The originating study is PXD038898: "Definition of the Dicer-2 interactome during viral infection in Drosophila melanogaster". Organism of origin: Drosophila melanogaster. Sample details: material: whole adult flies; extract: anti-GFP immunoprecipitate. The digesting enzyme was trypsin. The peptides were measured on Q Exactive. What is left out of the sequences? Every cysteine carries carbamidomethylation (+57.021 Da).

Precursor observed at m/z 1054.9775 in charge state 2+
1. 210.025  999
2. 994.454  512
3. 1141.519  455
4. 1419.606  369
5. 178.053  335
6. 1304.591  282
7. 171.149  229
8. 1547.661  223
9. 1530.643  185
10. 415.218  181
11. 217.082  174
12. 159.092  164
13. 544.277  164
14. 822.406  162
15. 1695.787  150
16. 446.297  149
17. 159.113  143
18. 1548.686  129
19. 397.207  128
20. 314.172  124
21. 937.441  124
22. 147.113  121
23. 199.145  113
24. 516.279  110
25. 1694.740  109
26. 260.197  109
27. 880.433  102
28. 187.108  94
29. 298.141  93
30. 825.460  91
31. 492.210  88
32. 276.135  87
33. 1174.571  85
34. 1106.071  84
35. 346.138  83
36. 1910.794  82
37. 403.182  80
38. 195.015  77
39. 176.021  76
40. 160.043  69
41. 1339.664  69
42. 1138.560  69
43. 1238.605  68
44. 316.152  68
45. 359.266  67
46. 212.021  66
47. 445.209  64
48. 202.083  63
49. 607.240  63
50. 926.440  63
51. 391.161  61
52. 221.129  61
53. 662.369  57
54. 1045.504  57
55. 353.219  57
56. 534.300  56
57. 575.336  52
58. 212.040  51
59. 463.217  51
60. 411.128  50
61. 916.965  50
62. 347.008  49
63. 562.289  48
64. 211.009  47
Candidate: VVDTFQDYFGDCSESVIK, 99%
Modifications: only the fixed ones
Error: -0.2 ppm
Intensity explained: 58%
Protein match: Carmine, isoform A (cm, O76928)
Location: 84-101
Observed mass: 2107.940 Da
Stretches of unproven order: none
Assignments:
147.113,y1 +K
260.197,y2 +I
359.266,y3 +V
446.297,y4 +S
575.336,y5 +E
662.369,y6 +S
822.406,y7 +C
937.441,y8 +D
994.454,y9 +G
1141.519,y10 +F
1304.591,y11 +Y
1419.606,y12 +D
1547.661,y13 +Q
1694.740,y14 +F
1910.794,y16 +DT
199.145,b2 +VV
314.172,b3 +D
415.218,b4 +T
562.289,b5 +F
1530.643,y13-NH3
397.207,b4-H2O
544.277,b5-H2O
171.149,a2
159.113,int. SV-CO
187.108,int. SV
217.082,int. DT
276.135,int. FQ
298.141,int. VDT-H2O
316.152,int. VDT
391.161,int. FQD
403.182,int. SESV
463.217,int. VDTF
492.210,int. DTFQ